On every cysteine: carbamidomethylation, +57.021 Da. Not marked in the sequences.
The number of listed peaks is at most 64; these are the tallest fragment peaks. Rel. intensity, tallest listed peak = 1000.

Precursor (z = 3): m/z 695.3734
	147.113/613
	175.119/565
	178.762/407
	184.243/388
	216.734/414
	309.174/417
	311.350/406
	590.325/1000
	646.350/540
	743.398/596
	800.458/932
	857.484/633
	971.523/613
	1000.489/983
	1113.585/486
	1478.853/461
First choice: EGDRIVLCGLNGPISTNIR, 0.90
Modifications: only the fixed ones; Calculated monoisotopic mass: 2083.0844 Da; Error: +6.7 ppm; Bonds covered: 6 of 18; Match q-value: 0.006; Taxon: Aspergillus brasiliensis; Order not fixed by the main ion series: E1-G9, P13-I14, S15-I18
Assigned peaks: 175.119 [y1+]; 590.325 [y5+]; 800.458 [y7+]; 857.484 [y8+]; 971.523 [y9+]; 1000.489 [b9+]; 1113.585 [b10+]

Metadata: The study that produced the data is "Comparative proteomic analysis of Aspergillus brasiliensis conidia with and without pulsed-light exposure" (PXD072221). Source species: Aspergillus brasiliensis CBS 101740. Sample details: strain: CBS 101740; material: conidia; treatment: untreated control; dose: 0 J/cm2. Proteins were subjected to digestion with trypsin. MS instrument: Q Exactive HF.